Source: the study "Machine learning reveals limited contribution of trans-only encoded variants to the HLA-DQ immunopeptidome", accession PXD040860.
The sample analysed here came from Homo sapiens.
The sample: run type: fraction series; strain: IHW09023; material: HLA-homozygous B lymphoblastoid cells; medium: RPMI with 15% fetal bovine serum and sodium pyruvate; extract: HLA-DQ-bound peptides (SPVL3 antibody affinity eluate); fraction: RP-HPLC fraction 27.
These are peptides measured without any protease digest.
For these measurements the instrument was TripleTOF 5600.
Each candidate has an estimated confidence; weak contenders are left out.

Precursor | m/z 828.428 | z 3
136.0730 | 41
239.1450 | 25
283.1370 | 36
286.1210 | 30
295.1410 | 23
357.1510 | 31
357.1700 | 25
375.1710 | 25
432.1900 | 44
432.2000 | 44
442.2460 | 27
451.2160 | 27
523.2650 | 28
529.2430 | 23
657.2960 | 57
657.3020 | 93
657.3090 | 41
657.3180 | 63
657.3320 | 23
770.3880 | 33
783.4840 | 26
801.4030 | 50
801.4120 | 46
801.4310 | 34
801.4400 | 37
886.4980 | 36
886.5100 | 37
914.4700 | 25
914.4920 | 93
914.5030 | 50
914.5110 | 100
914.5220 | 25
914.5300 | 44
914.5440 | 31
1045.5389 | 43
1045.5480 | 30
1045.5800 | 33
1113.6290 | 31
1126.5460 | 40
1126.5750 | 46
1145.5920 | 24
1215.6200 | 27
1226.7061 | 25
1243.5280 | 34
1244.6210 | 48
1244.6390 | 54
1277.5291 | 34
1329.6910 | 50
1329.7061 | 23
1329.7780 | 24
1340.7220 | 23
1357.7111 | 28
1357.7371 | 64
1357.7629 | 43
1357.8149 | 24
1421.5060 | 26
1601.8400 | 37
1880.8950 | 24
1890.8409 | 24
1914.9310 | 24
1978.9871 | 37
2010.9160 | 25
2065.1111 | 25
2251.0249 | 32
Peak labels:
375.1710,y3
432.1900,y4
657.3020,y6
770.3880,y7
1126.5460,y11
2065.1111,y20
801.4120,b7
914.4920,b8
1045.5389,b9
523.2650,b9++
1244.6390,b11
1357.7111,b12
1340.7220,b12-NH3
886.4980,a8
1329.7061,a12
283.1370,internal PQG
286.1210,internal PMG
Putative peptide: MRMATPLLMQALPMGALPQGPMQ
Estimated confidence: 90%
Mods: none | Theoretical neutral mass: 2482.2391 Da | Intensity explained: 29% | Cleavages seen: 10 of 22 | From protein: HLA class II histocompatibility antigen gamma chain (CD74, P04233) | Observed mass: 2482.262 Da